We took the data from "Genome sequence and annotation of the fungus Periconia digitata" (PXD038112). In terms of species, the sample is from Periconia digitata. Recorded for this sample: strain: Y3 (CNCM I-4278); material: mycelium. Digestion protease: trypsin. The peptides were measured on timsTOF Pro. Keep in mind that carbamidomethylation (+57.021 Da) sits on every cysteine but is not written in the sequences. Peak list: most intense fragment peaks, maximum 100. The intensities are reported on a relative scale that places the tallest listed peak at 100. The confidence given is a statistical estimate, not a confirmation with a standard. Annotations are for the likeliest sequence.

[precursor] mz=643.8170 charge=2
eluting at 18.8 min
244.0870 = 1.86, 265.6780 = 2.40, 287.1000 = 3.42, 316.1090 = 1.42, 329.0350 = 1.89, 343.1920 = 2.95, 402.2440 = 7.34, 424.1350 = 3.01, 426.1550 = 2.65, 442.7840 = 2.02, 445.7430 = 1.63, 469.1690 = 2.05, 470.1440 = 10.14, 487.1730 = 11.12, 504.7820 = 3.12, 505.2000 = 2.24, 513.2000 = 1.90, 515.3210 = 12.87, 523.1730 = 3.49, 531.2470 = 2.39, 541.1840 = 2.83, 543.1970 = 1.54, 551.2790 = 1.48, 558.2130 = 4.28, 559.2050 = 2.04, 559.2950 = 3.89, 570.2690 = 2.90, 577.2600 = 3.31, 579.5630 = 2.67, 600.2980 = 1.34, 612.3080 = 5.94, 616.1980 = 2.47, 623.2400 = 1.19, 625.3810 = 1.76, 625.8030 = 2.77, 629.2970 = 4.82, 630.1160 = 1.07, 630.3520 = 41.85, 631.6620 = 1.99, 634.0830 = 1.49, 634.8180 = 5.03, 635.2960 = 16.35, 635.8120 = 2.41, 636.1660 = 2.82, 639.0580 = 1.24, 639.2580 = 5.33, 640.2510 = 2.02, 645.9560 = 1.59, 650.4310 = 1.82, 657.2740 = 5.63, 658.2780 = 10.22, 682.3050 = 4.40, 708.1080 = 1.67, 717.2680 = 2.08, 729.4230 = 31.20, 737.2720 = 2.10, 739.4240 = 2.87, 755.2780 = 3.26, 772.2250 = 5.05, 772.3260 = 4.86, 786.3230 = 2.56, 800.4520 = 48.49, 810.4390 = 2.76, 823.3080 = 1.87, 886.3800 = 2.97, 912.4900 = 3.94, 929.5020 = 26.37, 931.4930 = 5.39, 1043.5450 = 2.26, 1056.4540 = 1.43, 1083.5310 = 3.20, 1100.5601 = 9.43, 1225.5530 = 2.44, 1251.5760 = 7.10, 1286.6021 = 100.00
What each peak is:
- y3, 402.24
- y4, 515.32
- y5, 630.35
- y6, 729.42
- y7, 800.45
- y8, 929.50
- y9, 1043.55
- y10, 1100.56
- b3, 244.09
- b5, 487.17
- b6, 558.21
- b7, 657.27
- y8-NH3, 912.49
- y10-NH3, 1083.53
- b5-H2O, 469.17
- b5-NH3, 470.14
- b6-NH3, 541.18
- b7-H2O, 639.26
- b7-NH3, 640.25
- b8-NH3, 755.28
- parent-H2O^2+, 634.82
- parent-NH3^2+, 635.30
Proposed peptides:
1. ADGNEAVDIQVR	near certain
Theoretical neutral mass: 1285.6262 Da
Precursor mass error: -5.3 ppm
Matched intensity: 51%
Source protein: Phosphoglycerate mutase-like protein (PDIGIT_LOCUS15704, A0A9W4UXF6)
Residues the ladder does not order: A1-D2, Q10-R12